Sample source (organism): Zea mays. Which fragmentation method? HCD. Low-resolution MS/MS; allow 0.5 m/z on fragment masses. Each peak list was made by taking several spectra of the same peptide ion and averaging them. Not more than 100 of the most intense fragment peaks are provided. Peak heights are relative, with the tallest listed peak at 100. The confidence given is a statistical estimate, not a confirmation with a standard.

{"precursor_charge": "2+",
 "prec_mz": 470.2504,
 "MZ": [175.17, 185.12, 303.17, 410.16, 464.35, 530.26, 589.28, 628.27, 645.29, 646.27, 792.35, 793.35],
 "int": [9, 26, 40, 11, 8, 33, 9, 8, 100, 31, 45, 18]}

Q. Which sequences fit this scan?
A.
1. FFDLNVGK, probability 99%

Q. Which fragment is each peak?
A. 303.17 -> y3 | 410.16 -> b3 | 530.26 -> y5 | 628.27 -> y6-17 | 645.29 -> y6 | 646.27 -> y6 isotope | 792.35 -> y7 | 793.35 -> b7

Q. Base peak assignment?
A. Identity of m/z 645.29: y6 - the last 6 residues (DLNVGK), charge 1+.